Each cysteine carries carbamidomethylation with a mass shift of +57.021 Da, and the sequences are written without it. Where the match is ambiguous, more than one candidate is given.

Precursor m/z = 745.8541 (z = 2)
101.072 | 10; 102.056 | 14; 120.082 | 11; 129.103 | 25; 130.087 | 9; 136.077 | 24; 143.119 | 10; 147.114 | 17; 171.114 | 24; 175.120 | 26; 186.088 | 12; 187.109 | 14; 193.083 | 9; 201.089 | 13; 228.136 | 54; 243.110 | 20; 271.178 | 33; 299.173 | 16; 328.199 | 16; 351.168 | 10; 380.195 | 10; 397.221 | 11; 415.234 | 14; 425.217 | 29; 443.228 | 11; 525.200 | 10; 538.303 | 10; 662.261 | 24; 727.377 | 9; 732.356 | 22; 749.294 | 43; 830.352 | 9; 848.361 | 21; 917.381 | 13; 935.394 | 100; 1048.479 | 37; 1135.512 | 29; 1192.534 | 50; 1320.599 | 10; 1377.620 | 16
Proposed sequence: LGGAGSISVSHSGMGSS
Match confidence: 99%
Modifications: none
Formula: C59H99N19O24S
Intensity explained: 73%
Cleavages seen: 12 of 16
Species: Homo sapiens
Measured neutral mass: 1489.694 Da
Fragment assignments:
101.072 | 10 (n/a); 102.056 | 14 (n/a); 120.082 | 11 (n/a); 129.103 | 25 (n/a); 130.087 | 9 (n/a); 136.077 | 24 (n/a); 143.119 | 10 (a2); 147.114 | 17 (n/a); 171.114 | 24 (b2); 175.120 | 26 (n/a); 186.088 | 12 (internal-GGA); 187.109 | 14 (internal-SV); 193.083 | 9 (y2); 201.089 | 13 (n/a); 228.136 | 54 (b3); 243.110 | 20 (internal-GGAG); 271.178 | 33 (a4); 299.173 | 16 (b4); 328.199 | 16 (n/a); 351.168 | 10 (n/a); 380.195 | 10 (n/a); 397.221 | 11 (n/a); 415.234 | 14 (a6); 425.217 | 29 (b6-H2O); 443.228 | 11 (b6); 525.200 | 10 (y6); 538.303 | 10 (b7-H2O); 662.261 | 24 (y7); 727.377 | 9 (n/a); 732.356 | 22 (n/a); 749.294 | 43 (y8); 830.352 | 9 (y9-H2O); 848.361 | 21 (y9); 917.381 | 13 (y10-H2O); 935.394 | 100 (y10); 1048.479 | 37 (y11); 1135.512 | 29 (y12); 1192.534 | 50 (y13); 1320.599 | 10 (y15); 1377.620 | 16 (y16)

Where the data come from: The origin of the sample is Homo sapiens. Experimental condition: material: saliva; clinical group: healthy; fraction: 7. MS/MS fragmentation: HCD.